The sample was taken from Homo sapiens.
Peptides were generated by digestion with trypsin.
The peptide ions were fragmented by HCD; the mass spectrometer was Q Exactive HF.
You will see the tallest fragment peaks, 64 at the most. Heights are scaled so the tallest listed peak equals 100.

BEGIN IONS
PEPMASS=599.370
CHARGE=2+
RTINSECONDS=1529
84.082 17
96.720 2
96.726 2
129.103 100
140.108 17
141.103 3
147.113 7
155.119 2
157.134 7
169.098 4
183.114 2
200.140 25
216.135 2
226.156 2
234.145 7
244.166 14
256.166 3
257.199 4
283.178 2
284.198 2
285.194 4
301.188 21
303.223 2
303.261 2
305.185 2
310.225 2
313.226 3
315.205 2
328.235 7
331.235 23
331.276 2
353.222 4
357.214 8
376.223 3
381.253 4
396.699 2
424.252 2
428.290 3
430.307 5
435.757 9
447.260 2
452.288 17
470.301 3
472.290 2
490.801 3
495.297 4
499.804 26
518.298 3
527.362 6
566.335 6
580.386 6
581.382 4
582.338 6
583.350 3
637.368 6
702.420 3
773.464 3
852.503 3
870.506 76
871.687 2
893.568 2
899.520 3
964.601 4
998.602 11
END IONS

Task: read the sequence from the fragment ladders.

The precursor at m/z 599.370, charge 2+, has a neutral mass of 1196.725 Da.

Starting from water plus a proton (19.018), the y series reads from the C-terminus:
y1 147.113: +128.095 = K
y2 234.145: +87.032 = S
y3 305.185: +71.040 = A
y4 376.223: +71.038 = A
y5 447.260: +71.037 = A
y6 518.298: +71.038 = A
y? 702.420: +184.122 = perhaps A + L/I (order unknown)
y? 773.464: +71.044 = A
y? 870.506: +97.042 = P
y? 998.602: +128.096 = K
From the final y ion to the full peptide (MH+): 199.13 = perhaps A + K (order unknown)

b ions read from the N-terminal end; the starting point is a proton (1.007):
b2 200.140: +199.133 = perhaps A + K (order unknown)
b3 328.235: +128.095 = K
b? 893.568: +565.333 = an open gap
b? 964.601: +71.033 = A
From: last b ion; to: whole peptide (MH+ - H2O); difference: 215.12 = perhaps K + S (order unknown)

Result: [199.133]KPA[184.122]AAAASK, incomplete where a mass is shown.

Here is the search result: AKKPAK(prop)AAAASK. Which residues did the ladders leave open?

Gap 199.133 -> AK (199.132)
Gap 184.122 -> K(prop) (184.121)
Its calculated mass is 1196.724 Da, and the precursor gives 1196.725.

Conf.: 0.90
Assigned peaks:
* 147.113 = y1
* 234.145 = y2
* 305.185 = y3
* 376.223 = y4
* 447.260 = y5
* 518.298 = y6
* 702.420 = y7
* 773.464 = y8
* 870.506 = y9
* 435.757 = y9^2
* 998.602 = y10
* 499.804 = y10^2
* 200.140 = b2
* 328.235 = b3
* 893.568 = b9
* 964.601 = b10
* 129.103 = y1-18
* 216.135 = y2-18
* 852.503 = y9-18
* 490.801 = y10-18^2
* 183.114 = b2-17
* 310.225 = b3-18
* 353.222 = internal PAK(prop)
* 495.297 = internal PAK(prop)AA
* 566.335 = internal PAK(prop)AAA
* 84.082 = imm K-17